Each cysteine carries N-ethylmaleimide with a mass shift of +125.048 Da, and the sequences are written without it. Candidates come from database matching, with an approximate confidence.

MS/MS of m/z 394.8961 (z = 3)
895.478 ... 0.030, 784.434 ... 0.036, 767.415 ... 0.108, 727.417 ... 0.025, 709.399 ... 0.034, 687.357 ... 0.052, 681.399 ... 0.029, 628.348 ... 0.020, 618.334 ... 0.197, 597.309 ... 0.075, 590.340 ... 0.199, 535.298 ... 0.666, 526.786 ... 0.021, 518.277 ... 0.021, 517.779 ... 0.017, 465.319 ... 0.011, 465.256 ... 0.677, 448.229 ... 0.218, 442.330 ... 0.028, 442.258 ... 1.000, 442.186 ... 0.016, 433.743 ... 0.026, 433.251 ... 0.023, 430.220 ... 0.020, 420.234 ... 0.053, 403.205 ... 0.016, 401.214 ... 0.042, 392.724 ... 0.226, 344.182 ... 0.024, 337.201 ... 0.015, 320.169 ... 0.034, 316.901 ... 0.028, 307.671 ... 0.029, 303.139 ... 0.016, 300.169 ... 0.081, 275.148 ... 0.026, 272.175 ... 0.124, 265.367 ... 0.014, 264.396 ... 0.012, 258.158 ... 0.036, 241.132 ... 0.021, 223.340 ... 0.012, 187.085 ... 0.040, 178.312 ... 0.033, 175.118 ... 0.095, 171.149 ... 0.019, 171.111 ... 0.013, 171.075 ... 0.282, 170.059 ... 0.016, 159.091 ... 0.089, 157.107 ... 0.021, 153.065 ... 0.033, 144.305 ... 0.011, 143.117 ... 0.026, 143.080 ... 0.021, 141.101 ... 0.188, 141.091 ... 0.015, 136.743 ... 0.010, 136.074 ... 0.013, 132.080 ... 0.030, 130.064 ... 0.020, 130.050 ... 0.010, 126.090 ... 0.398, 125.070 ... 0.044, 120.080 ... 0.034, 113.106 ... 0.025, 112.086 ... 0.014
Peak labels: 175.118 -> y1 +R, 401.214 -> y3 +PE, 307.671 -> y5^2 +GR, 727.417 -> y6 +I, 784.434 -> y7 +G, 392.724 -> y7^2, 442.258 -> y8^2 +V, 535.298 -> y9^2 +W, 300.169 -> b2 +IW, 157.107 -> y1-H2O, 597.309 -> y5-NH3, 767.415 -> y7-NH3, 433.251 -> y8-H2O^2, 433.743 -> y8-NH3^2, 526.786 -> y9-NH3^2, 272.175 -> a2, 143.117 -> internal-GI-CO, 171.111 -> internal-GI, 112.086 -> R-NH3 immonium, 159.091 -> W immonium
Top candidate: IWVGIGRPER, 99%
Mods: none
Formula: C54H87N17O13
Calculated monoisotopic mass: 1181.6669 Da
Error: -0.4 ppm
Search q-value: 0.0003

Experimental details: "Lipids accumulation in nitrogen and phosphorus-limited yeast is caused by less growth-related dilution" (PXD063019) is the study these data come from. The study's record names Yarrowia lipolytica and Rhodotorula toruloides. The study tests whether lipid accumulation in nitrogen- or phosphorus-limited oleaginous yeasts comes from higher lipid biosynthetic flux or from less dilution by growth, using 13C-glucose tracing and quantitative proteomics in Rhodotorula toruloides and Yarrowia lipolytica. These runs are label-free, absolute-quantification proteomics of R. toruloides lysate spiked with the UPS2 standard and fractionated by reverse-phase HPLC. The sample: strain: IFO0880; material: cells; method: label-free data-dependent acquisition, Orbitrap Fusion Lumos. The peptides result from digestion with trypsin. Fragmentation | HCD.